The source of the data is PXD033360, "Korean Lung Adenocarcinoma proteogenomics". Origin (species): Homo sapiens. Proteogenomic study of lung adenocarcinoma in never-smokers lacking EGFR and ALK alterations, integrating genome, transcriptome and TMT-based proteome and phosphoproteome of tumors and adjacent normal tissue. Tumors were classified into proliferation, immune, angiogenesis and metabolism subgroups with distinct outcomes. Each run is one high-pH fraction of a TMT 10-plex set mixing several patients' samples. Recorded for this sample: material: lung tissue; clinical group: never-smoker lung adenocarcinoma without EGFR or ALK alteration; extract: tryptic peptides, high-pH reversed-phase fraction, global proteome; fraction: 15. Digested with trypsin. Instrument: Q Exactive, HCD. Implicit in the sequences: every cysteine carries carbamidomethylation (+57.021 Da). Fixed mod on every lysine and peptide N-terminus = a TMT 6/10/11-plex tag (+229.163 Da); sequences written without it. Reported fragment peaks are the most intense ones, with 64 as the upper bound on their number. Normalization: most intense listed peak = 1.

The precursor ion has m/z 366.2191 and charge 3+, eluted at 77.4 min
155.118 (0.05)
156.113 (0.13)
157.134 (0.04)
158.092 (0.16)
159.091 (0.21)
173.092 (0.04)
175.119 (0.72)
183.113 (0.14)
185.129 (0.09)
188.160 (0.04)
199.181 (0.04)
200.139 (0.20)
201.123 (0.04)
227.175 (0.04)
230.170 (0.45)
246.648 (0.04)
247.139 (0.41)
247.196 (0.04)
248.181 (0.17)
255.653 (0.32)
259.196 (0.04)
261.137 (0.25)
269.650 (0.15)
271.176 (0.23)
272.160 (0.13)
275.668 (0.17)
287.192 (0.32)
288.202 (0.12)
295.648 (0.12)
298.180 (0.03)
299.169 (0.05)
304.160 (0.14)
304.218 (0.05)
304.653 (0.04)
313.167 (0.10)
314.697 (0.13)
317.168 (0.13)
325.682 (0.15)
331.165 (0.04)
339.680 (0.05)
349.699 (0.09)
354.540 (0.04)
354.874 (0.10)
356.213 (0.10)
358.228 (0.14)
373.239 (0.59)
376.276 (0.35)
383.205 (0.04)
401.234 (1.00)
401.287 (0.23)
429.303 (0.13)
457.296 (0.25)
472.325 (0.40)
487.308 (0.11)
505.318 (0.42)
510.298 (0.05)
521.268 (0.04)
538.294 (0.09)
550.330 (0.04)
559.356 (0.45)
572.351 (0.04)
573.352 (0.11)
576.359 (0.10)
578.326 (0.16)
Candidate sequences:
1) GNHSALLR (99%)
PTMs: only the fixed ones
Elemental formula: C44[13C]4H82N15[15N]O13
Monoisotopic mass: 1095.6352 Da
Mass error: +0.3 ppm
Intensity explained: 55%
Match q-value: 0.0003
Measured neutral mass: 1095.635 Da
Stretches of unproven order: none
Fragment assignments:
155.118 (0.05) [?]
156.113 (0.13) [?]
157.134 (0.04) [internal AL-CO]
158.092 (0.16) [y1-NH3]
159.091 (0.21) [?]
173.092 (0.04) [?]
175.119 (0.72) [y1]
183.113 (0.14) [?]
185.129 (0.09) [internal AL]
188.160 (0.04) [?]
199.181 (0.04) [internal LL-CO]
200.139 (0.20) [?]
201.123 (0.04) [?]
227.175 (0.04) [internal LL]
230.170 (0.45) [intact tag]
246.648 (0.04) [?]
247.139 (0.41) [?]
247.196 (0.04) [?]
248.181 (0.17) [?]
255.653 (0.32) [?]
259.196 (0.04) [a1]
261.137 (0.25) [b3-NH3^2]
269.650 (0.15) [b3^2]
271.176 (0.23) [y2-NH3]
272.160 (0.13) [internal SAL]
275.668 (0.17) [?]
287.192 (0.32) [b1]
288.202 (0.12) [y2]
295.648 (0.12) [?]
298.180 (0.03) [?]
299.169 (0.05) [?]
304.160 (0.14) [b4-H2O^2]
304.218 (0.05) [?]
304.653 (0.04) [b4-NH3^2]
313.167 (0.10) [b4^2]
314.697 (0.13) [?]
317.168 (0.13) [?]
325.682 (0.15) [?]
331.165 (0.04) [?]
339.680 (0.05) [b5-H2O^2]
349.699 (0.09) [?]
354.540 (0.04) [?]
354.874 (0.10) [?]
356.213 (0.10) [?]
358.228 (0.14) [?]
373.239 (0.59) [a2]
376.276 (0.35) [?]
383.205 (0.04) [?]
401.234 (1.00) [b2]
401.287 (0.23) [y3]
429.303 (0.13) [?]
457.296 (0.25) [?]
472.325 (0.40) [y4]
487.308 (0.11) [?]
505.318 (0.42) [?]
510.298 (0.05) [a3]
521.268 (0.04) [b3-NH3]
538.294 (0.09) [b3]
550.330 (0.04) [?]
559.356 (0.45) [y5]
572.351 (0.04) [?]
573.352 (0.11) [?]
576.359 (0.10) [?]
578.326 (0.16) [?]